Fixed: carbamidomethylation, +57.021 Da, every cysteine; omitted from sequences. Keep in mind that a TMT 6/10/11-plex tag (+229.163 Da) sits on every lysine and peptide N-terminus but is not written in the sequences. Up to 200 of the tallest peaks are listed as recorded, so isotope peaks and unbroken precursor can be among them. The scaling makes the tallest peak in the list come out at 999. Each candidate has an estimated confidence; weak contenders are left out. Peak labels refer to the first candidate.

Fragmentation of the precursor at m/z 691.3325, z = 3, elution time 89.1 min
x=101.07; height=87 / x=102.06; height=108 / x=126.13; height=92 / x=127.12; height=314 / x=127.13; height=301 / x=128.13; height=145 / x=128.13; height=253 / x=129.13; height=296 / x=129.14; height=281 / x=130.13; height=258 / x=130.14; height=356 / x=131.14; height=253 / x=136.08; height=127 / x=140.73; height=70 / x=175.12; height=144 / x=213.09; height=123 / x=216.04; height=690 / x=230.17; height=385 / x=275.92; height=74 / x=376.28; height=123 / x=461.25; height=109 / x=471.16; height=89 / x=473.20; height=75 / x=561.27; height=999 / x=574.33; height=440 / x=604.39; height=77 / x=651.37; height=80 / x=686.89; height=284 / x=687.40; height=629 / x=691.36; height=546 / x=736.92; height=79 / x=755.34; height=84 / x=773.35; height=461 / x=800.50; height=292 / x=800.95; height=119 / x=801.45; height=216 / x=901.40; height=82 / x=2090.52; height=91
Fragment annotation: 561.27 is b3, 216.04 is imm Y(ph), 773.35 is b5, 574.33 is y5, 230.17 is tag ion, 130.14 is reporter, 127.12 is reporter, 127.13 is reporter, 129.13 is reporter, 800.50 is y7, 129.14 is reporter, 130.13 is reporter, 128.13 is reporter, 131.14 is reporter, 128.13 is reporter, 175.12 is y1, 136.08 is imm Y, 213.09 is internal-DP, 461.25 is y4, 102.06 is imm E, 126.13 is reporter, 101.07 is imm Q, 755.34 is b5-H2O, 901.40 is b6
Best candidate: SEDPDQQY[+79.9663]LILNTAR 99%
Formula: C83[13C]4H140N22[15N]O33P; Calculated monoisotopic mass: 2070.9826 Da; Intensity explained: 72%; Precursor neutral mass: 2070.976 Da

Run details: The sample was sourced from Homo sapiens. Conditions of this sample: material: epithelial cells; health: HER2-positive breast cancer; extract: phosphotyrosine immunoprecipitation and IMAC phosphopeptide enrichment. The enzyme used for digestion was trypsin. The mass spectrometer used was Q Exactive, with HCD as the fragmentation method.